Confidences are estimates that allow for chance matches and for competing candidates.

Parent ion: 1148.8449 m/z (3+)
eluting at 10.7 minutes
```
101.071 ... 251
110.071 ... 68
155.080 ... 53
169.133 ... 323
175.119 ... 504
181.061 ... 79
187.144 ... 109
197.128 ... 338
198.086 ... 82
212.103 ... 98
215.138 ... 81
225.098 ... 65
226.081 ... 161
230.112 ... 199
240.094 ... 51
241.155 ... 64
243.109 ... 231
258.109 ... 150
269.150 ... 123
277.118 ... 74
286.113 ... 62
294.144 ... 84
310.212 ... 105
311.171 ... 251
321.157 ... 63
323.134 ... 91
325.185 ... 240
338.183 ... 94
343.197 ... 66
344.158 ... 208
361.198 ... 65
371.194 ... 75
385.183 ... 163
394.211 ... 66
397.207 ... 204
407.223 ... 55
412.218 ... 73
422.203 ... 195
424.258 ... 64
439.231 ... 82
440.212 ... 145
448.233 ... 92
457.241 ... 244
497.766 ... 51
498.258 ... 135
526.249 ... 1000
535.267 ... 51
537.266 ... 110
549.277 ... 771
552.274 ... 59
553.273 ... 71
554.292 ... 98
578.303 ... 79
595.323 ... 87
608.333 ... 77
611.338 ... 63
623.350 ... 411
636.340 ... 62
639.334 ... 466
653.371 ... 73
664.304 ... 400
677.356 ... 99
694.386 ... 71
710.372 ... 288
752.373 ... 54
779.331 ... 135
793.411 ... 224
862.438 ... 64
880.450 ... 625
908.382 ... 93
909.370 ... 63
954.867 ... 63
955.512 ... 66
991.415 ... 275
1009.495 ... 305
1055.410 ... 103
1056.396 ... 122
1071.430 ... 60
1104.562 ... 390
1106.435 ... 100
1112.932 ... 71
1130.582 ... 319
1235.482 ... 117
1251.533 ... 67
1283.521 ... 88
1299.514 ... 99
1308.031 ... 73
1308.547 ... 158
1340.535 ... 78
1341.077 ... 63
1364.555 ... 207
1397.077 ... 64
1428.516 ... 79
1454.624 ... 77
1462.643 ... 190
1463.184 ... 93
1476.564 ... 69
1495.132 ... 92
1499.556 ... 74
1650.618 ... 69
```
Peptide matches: {"ITQNPVINGNVALSDGHNTAEEDM(ox)EDDTSWR": "almost certain, 99%"}
Modifications: oxidation on M24
Elemental formula: C141H218N42O57S
Mass error: -1.2 ppm
Matched intensity: 37%
Backbone bonds with an ion: 14 of 30
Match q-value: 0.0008
Measured neutral mass: 3443.513 Da
Peak assignments: y4 549.277 | y1 175.119 | y5 664.304 | b2-H2O 197.128 | y8-CH4SO 991.415 | imm Q 101.071 | int NPV 311.171 | b4 457.241 | b3-H2O 325.185 | int TQN 344.158 | int NGNV 385.183 | b4-NH3 440.212 | y6 779.331 | y10-CH4SO 1235.482 | b5-NH3 537.266 | a2 187.144 | int PVI 310.212 | y8 1055.410 | y9-CH4SO 1106.435 | b5 554.292 | y3 448.233 | int PVINGN 595.323 | b4-H2O 439.231 | b2 215.138 | y11 1428.516 | y12 1499.556 | imm H 110.071 | b3 343.197 | y2 361.198 | int NPVI 424.258 | y16 2+ 954.867 | b6-NH3 636.340 | int NGN 286.113

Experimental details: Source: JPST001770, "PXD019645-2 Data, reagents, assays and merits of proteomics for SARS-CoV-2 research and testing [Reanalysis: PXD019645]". Digestion protease: trypsin. Measurements were performed with Orbitrap Fusion Lumos as the instrument.